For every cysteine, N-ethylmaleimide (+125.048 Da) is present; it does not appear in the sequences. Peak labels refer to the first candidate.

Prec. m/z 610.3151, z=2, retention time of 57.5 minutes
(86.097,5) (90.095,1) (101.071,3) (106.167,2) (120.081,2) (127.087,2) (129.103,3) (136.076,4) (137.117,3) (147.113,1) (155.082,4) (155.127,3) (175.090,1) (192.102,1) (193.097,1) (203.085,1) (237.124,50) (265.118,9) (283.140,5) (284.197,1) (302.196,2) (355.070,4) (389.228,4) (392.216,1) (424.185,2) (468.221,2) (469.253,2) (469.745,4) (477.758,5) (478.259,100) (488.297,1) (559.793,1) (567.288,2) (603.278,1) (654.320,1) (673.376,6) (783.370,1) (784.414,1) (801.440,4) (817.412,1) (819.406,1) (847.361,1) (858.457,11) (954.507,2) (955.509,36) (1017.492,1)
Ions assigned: y1 at 155.13, y2 at 302.20, y3 at 389.23, y4 at 488.30, y6 at 673.38, y7 at 801.44, y8 at 858.46, y9 at 955.51, y9++ at 478.26, y10++ at 559.79, b2 at 265.12, y1-H2O at 137.12, y7-NH3 at 784.41, y7-H2O++ at 392.22, y9-H2O++ at 469.25, y9-NH3++ at 469.75, a2 at 237.12, int(PG-CO) at 127.09, int(PG) at 155.08, int(PGQ) at 283.14, int(PGQGQ) at 468.22, int(PGQGQV) at 567.29, imm Q at 101.07, imm F at 120.08, imm Y at 136.08
Peptide: TYPGQGQVSFK[Label:13C(6)15N(2)] (confidence 99%)
Elemental formula: C49[13C]6H82N12[15N]2O17 | Calculated mass: 1218.6124 Da | Explained intensity: 87% | Bonds covered: 9 of 10 | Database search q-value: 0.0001 | Protein's organism: Drosophila melanogaster

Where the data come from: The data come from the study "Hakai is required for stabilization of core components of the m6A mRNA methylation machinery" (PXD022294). Source species: Drosophila melanogaster. Sample conditions: strain: S2R+; material: cells; silac mix: Hakai knockdown (heavy) vs lacZ control knockdown (light), forward. Proteolysis was carried out with trypsin. Instrument: Q Exactive Plus; fragmentation: HCD.